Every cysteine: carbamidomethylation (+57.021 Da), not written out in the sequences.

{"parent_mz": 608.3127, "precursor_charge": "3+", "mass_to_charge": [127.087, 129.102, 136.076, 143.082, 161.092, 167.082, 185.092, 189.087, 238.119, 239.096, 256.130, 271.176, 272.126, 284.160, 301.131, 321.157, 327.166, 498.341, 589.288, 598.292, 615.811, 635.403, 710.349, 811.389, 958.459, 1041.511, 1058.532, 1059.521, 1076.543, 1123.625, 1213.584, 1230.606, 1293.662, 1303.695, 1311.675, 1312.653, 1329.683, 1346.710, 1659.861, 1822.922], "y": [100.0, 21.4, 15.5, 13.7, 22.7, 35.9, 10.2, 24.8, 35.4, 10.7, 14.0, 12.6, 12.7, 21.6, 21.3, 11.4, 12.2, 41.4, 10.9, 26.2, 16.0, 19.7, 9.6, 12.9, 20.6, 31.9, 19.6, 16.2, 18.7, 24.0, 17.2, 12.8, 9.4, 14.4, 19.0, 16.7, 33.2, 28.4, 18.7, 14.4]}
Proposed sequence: YHDLGNPDYLHPLLR, probability 90%
Modified residues: none; Chemical formula: C84H123N23O23; Calculated monoisotopic mass: 1821.9162 Da; Intensity explained: 20%; Neutral mass: 1821.916 Da
Peaks accounted for:
mz,ion
498.341,y_4
1123.625,y_9
301.131,b_2
635.403,y_5
1659.861,y_14
136.076,imm(Y)
1822.922,precursor
271.176,y_2-17

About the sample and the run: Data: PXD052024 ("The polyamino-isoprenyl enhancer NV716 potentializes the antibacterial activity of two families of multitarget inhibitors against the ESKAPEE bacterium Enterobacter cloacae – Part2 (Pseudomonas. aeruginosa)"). The specimen is from Pseudomonas aeruginosa BWHPSA046. Recorded for this sample: strain: PAO1; material: total cell lysate; extract: streptavidin enrichment of desthiobiotin-clicked proteins. Digest: trypsin. Spectra from Q Exactive Plus. Fragments with a clear isotope pattern were recalculated as singly charged ions.